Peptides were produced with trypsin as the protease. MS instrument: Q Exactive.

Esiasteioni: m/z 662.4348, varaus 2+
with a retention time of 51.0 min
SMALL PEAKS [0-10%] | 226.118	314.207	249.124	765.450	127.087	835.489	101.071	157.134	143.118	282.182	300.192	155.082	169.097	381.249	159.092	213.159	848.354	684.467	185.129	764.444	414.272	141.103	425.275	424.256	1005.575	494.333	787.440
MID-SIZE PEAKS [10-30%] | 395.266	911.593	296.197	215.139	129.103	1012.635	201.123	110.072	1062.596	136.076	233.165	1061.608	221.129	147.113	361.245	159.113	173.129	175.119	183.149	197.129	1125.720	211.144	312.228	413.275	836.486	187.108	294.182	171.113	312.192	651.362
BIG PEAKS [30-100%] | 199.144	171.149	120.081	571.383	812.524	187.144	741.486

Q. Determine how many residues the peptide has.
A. Length: 13 residues.

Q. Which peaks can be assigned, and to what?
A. y1 (147.11) | y3 (361.25) | y5 (571.38) | y6 (684.47) | y7 (741.49) | y8 (812.52) | y9 (911.59) | y10 (1012.64) | y11 (1125.72) | b2 (199.14) | b3 (312.23) | b4 (413.28) | y1-18 (129.10) | b4-18 (395.27) | b5-18 (494.33) | a2 (171.15) | int(VA-28) (143.12) | int(VA) (171.11) | int(TV-28) (173.13) | int(LP-28) (183.15) | int(LT-28) (187.14) | int(LT-18) (197.13) | int(TV) (201.12) | int(LP) (211.14) | int(VL) (213.16) | int(LT) (215.14) | int(PLT-18) (294.18) | int(VLT-18) (296.20) | int(PLT) (312.19) | int(VLT) (314.21) | int(GLPL) (381.25) | int(LPLT) (425.28)

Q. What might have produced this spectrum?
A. VVLTVAGLPLTLK - 99%

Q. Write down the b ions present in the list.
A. b2, b3 and b4.

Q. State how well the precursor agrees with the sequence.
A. The computed m/z is 662.4341; the error is therefore +1.0 ppm.